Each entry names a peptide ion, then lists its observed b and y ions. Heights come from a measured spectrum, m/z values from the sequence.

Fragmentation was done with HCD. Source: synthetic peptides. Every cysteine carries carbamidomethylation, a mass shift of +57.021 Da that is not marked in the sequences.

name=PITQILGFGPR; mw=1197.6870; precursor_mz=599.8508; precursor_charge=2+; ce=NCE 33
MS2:
> 175.119 7 "y1";
> 211.144 45 "b2";
> 267.145 1 "y5²⁺";
> 272.172 3 "y2";
> 312.192 12 "b3";
> 440.250 16 "b4";
> 476.262 4 "y4";
> 494.782 2 "y9²⁺";
> 533.283 30 "y5";
> 553.334 9 "b5";
> 646.367 45 "y6";
> 666.419 3 "b6";
> 759.451 30 "y7";
> 887.510 25 "y8";
> 988.557 100 "y9";
> 1101.641 14 "y10"
$$$$

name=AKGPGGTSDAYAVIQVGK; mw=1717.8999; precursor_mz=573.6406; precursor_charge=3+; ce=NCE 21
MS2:
> 147.113 19 "y1";
> 200.139 10 "b2";
> 204.134 18 "y2";
> 303.203 15 "y3";
> 322.211 15 "y6²⁺";
> 357.729 17 "y7²⁺";
> 421.704 15 "b10²⁺";
> 431.261 20 "y4";
> 439.261 21 "y8²⁺";
> 503.235 45 "b11²⁺";
> 538.754 54 "b12²⁺";
> 544.345 100 "y5";
> 588.288 32 "b13²⁺";
> 643.414 94 "y6";
> 644.830 9 "b14²⁺";
> 683.354 5 "y14²⁺";
> 714.451 87 "y7";
> 758.394 14 "b16²⁺";
> 842.400 47 "b10";
> 877.514 17 "y8";
> 1005.464 27 "b11";
> 1076.501 20 "b12";
> 1175.569 7 "b13"
$$$$

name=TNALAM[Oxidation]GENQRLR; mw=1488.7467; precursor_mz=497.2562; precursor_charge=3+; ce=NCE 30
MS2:
> 175.119 7 "y1";
> 216.098 40 "b2";
> 287.135 22 "b3";
> 288.203 1 "y2";
> 343.706 4 "y5²⁺";
> 400.219 1 "b4";
> 408.228 1 "y6²⁺";
> 436.738 10 "y7²⁺";
> 510.256 19 "y8²⁺";
> 545.775 100 "y9²⁺";
> 602.317 47 "y10²⁺";
> 637.835 81 "y11²⁺";
> 675.313 1 "b7";
> 694.857 15 "y12²⁺"
$$$$

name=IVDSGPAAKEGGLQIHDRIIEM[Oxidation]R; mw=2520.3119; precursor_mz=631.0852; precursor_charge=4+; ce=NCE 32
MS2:
> 175.119 4 "y1";
> 213.160 14 "b2";
> 322.154 5 "y2";
> 328.187 4 "b3";
> 417.237 4 "y6²⁺";
> 564.281 2 "y4";
> 599.822 3 "y9²⁺";
> 604.325 2 "y15³⁺";
> 653.353 2 "b19³⁺";
> 684.034 14 "y18³⁺";
> 703.041 16 "y19³⁺";
> 732.051 30 "y20³⁺";
> 748.904 2 "y12²⁺";
> 770.394 100 "y21³⁺";
> 777.414 7 "y13²⁺";
> 803.417 35 "y22³⁺";
> 841.936 12 "y14²⁺";
> 905.983 11 "y15²⁺";
> 941.502 4 "y16²⁺"
$$$$

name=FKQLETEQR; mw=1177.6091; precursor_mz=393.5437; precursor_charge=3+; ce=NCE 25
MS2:
> 152.092 1 "y2²⁺";
> 175.119 10 "y1";
> 202.618 1 "b3²⁺";
> 216.614 1 "y3²⁺";
> 259.160 1 "b4²⁺";
> 267.138 10 "y4²⁺";
> 276.171 11 "b2";
> 303.178 50 "y2";
> 323.682 8 "b5²⁺";
> 331.659 1 "y5²⁺";
> 374.205 2 "b6²⁺";
> 388.201 7 "y6²⁺";
> 404.229 17 "b3";
> 432.220 40 "y3";
> 452.230 1 "y7²⁺";
> 516.278 18 "y8²⁺";
> 517.313 13 "b4";
> 533.268 100 "y4";
> 646.356 6 "b5";
> 662.310 10 "y5";
> 747.404 1 "b6";
> 775.394 3 "y6";
> 876.446 1 "b7";
> 903.453 2 "y7"
$$$$

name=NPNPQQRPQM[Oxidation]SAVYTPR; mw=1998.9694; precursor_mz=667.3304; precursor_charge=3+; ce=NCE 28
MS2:
> 175.119 3 "y1";
> 212.103 19 "b2";
> 326.146 5 "b3";
> 373.219 4 "y3";
> 536.283 5 "y4";
> 583.287 5 "y10²⁺";
> 635.351 8 "y5";
> 661.338 18 "y11²⁺";
> 725.367 10 "y12²⁺";
> 789.396 7 "y13²⁺";
> 837.923 100 "y14²⁺";
> 894.944 17 "y15²⁺"
$$$$

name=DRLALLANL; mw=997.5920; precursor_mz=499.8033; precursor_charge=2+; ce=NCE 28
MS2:
> 132.102 34 "y1";
> 246.145 30 "y2";
> 272.135 10 "b2";
> 317.182 6 "y3";
> 341.716 10 "b6²⁺";
> 377.235 11 "b7²⁺";
> 456.257 10 "b4";
> 569.341 65 "b5";
> 682.425 100 "b6";
> 753.462 85 "b7";
> 867.505 46 "b8"
$$$$

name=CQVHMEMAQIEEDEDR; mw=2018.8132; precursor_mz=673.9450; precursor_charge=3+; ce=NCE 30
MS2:
> 175.119 19 "y1";
> 289.096 4 "b2";
> 290.146 6 "y2";
> 393.157 30 "b6²⁺";
> 419.188 15 "y3";
> 458.677 26 "b7²⁺";
> 494.196 21 "b8²⁺";
> 525.224 5 "b4";
> 534.215 20 "y4";
> 558.225 22 "b9²⁺";
> 663.258 44 "y5";
> 785.307 27 "b6";
> 792.301 100 "y6";
> 905.385 53 "y7";
> 916.347 30 "b7";
> 987.385 46 "b8";
> 1033.443 6 "y8";
> 1104.480 5 "y9";
> 1115.443 36 "b9"
$$$$

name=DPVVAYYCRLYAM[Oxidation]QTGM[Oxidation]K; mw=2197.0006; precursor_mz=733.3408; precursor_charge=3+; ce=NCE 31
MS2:
> 147.113 10 "y1";
> 213.087 48 "b2";
> 294.148 18 "y2";
> 312.155 100 "b3";
> 351.170 9 "y3";
> 411.224 25 "b4";
> 452.217 8 "y4";
> 482.261 16 "b5";
> 580.276 4 "y5";
> 777.349 9 "y12²⁺";
> 798.348 6 "y7";
> 858.881 23 "y13²⁺";
> 894.399 50 "y14²⁺";
> 943.934 32 "y15²⁺"
$$$$

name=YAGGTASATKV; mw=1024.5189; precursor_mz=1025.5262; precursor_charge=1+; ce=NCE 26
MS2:
> 505.298 63 "y5";
> 576.335 39 "y6";
> 679.305 40 "b8";
> 780.352 60 "b9";
> 791.426 75 "y9";
> 908.447 100 "b10"
$$$$